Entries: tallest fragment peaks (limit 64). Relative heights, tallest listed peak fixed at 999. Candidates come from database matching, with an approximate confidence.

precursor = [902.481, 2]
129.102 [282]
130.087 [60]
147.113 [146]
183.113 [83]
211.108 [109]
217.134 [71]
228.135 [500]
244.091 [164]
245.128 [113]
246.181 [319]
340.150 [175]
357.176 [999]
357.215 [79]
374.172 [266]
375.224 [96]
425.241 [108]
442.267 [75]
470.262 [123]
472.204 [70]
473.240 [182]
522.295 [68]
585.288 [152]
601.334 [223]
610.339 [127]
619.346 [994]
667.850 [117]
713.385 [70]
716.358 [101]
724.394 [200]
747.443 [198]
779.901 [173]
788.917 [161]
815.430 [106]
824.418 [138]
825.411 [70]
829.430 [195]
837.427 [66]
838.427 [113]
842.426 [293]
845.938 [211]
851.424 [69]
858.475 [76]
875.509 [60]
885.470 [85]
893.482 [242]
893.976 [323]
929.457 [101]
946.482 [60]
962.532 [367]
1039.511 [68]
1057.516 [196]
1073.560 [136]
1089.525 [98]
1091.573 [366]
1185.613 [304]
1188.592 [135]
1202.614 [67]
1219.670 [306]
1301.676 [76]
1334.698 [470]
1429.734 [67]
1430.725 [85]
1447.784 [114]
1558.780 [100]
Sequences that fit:
1. LNEIDKESQKPFEVK, confident
Modifications: none
Molecular formula: C80H130N20O27
Calculated monoisotopic mass: 1802.9414 Da
Bond coverage: 14 of 14
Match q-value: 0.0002
Source protein: Isoform 2 of NADH dehydrogenase [ubiquinone] flavoprotein 3, mitochondrial (NDUFV3, P56181-2)
Position in protein: 274-288
Taxon: Homo sapiens
Residues the ladder does not order: none
Fragment matches: 147.113 y1 | 246.181 y2 | 375.224 y3 | 522.295 y4 | 619.346 y5 | 747.443 y6 | 962.532 y8 | 1091.573 y9 | 1219.670 y10 | 610.339 y10²⁺ | 1334.698 y11 | 667.850 y11²⁺ | 1447.784 y12 | 724.394 y12²⁺ | 788.917 y13²⁺ | 845.938 y14²⁺ | 228.135 b2 | 357.176 b3 | 470.262 b4 | 585.288 b5 | 713.385 b6 | 842.426 b7 | 929.457 b8 | 1057.516 b9 | 1185.613 b10 | 1429.734 b12 | 1558.780 b13 | 829.430 b14²⁺ | 129.102 y1-H2O | 130.087 y1-NH3 | 357.215 y3-H2O | 601.334 y5-H2O | 858.475 y7-NH3 | 1073.560 y9-H2O | 837.427 y14-NH3²⁺ | 211.108 b2-NH3 | 340.150 b3-NH3 | 824.418 b7-H2O | 1039.511 b9-H2O | 442.267 a4 | 893.482 p-H2O²⁺ | 217.134 internal PF-CO | 244.091 internal NE | 245.128 internal PF | 374.172 internal PFE | 472.204 internal NEID | 473.240 internal PFEV | 893.976 p-H2O²⁺ 13C | 1430.725 b12 13C

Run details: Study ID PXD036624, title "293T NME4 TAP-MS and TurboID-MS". The sample was sourced from Homo sapiens. Conditions of this sample: strain: HEK293T; material: cells; treatment: bait: NME4. The proteins had been digested by trypsin. The instrument was Q Exactive HF, and the fragmentation method was HCD.